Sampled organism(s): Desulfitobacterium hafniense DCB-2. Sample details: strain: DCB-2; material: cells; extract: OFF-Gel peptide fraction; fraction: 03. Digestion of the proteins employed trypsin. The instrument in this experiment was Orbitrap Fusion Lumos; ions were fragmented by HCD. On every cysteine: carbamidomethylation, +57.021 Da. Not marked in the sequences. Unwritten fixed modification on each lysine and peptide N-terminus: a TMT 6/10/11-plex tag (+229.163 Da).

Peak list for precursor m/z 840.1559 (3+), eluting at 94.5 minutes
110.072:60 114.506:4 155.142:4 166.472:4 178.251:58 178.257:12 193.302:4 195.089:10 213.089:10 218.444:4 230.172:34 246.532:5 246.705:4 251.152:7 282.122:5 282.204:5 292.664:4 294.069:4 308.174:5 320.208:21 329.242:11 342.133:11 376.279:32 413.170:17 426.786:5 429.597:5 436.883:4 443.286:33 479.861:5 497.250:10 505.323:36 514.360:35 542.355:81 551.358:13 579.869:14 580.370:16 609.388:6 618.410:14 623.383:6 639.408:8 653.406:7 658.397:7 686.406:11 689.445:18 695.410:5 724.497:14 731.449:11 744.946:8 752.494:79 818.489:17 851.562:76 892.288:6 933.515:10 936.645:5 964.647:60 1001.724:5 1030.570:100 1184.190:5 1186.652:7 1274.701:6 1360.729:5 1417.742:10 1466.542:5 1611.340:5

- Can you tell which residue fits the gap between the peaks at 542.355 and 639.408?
  The peaks are 97.053 apart, matching proline (P) with residue mass 97.053.

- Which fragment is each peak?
  376.279 y1; 505.323 y2; 618.410 y3; 689.445 y4; 818.489 y5; 933.515 y6; 1030.570 y7; 1186.652 y9; 1360.729 y11; 1417.742 y12; 329.242 b1; 443.286 b2; 542.355 b3; 639.408 b4; 752.494 b5; 851.562 b6; 964.647 b7; 551.358 b8(2+); 579.869 b9(2+); 623.383 b10(2+); 695.410 b12(2+); 744.946 b13(2+); 686.406 b12-H2O(2+); 514.360 a3; 724.497 a5; 195.089 int HG; 213.089 int PD; 251.152 int LH; 282.122 int HGS; 308.174 int LHG; 342.133 int PDE; 413.170 int PDEA; 110.072 imm(H); 230.172 tag ion; 580.370 b9(2+) iso1

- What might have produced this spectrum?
  VNVPIVLHGSSGVPDEAIQ[+0.9840]K
Certainty: 99%